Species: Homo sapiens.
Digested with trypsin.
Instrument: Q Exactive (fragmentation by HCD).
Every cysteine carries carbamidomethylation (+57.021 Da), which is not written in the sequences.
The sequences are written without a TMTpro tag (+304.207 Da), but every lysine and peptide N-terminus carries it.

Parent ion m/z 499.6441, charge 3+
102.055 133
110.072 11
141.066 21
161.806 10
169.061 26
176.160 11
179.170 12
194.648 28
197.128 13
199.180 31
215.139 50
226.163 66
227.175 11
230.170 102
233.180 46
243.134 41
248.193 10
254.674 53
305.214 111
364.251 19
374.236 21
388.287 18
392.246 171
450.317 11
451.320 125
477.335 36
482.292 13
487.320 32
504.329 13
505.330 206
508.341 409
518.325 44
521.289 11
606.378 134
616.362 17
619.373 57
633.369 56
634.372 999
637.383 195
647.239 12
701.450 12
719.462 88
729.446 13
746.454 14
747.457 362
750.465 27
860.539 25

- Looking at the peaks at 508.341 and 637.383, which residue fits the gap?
  That is a gap of 129.042, so it matches glutamate (E) (residue mass 129.043).

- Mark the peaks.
  imm(E) (102.055), LL-CO internal (199.180), LE-CO internal (215.139), y1++ (226.163), LL internal (227.175), LE internal (243.134), y2++ (254.674), intact tag (305.214), a1 (364.251), b1 (392.246), y1 (451.320), a2 (477.335), b2-H2O (487.320), b2 (505.330), y2 (508.341), a3 (606.378), b3-H2O (616.362), y3-H2O (619.373), b3 (634.372), y3 (637.383), a4 (719.462), b4-H2O (729.446), b4 (747.457), y4 (750.465), b5 (860.539)

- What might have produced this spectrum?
  SLELLEGK
Probability: 0.99

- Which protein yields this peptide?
  Phosphoglycerate kinase 1 (PGK1, P00558), residues 399 to 406; number of other genes with the same peptide: 1.